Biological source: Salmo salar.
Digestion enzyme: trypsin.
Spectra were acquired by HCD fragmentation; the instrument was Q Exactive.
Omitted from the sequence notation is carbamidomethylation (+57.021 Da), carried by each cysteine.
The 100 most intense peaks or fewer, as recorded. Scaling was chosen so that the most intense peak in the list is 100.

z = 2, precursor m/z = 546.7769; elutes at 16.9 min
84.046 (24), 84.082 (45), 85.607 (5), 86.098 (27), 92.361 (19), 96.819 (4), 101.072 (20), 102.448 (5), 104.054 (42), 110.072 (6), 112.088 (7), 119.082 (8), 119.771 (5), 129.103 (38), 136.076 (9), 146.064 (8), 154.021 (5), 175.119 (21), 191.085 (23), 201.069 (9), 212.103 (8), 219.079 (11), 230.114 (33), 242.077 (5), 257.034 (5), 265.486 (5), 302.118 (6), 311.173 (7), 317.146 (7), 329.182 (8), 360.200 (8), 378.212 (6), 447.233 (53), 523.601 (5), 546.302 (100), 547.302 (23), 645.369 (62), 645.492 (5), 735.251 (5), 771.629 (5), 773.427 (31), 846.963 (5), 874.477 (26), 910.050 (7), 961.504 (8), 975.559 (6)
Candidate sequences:
1. MSTQVVSGGAR: 99%
Modifications: none; Molecular formula: C43H77N15O16S; Calculated mass: 1091.5393 Da; Mass error: -0.1 ppm; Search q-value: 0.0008; Protein match: Alpha-2-HS-glycoprotein 2 (ahsg2, A0A1S3R078); Organism: Salmo salar; Stretches of unproven order: G8-A10
Peaks accounted for: 84.046 imm(Q-NH3); 101.072 imm(Q); 104.054 imm(M); 112.088 imm(R-NH3); 175.119 y1; 191.085 a2; 201.069 b2-H2O; 212.103 int TQ-H2O; 219.079 b2; 230.114 int TQ; 302.118 b3-H2O; 311.173 int TQV-H2O; 317.146 int STQ; 329.182 int TQV; 360.200 y4; 378.212 y8-H2O^2; 447.233 y5; 645.369 y7; 773.427 y8; 874.477 y9; 961.504 y10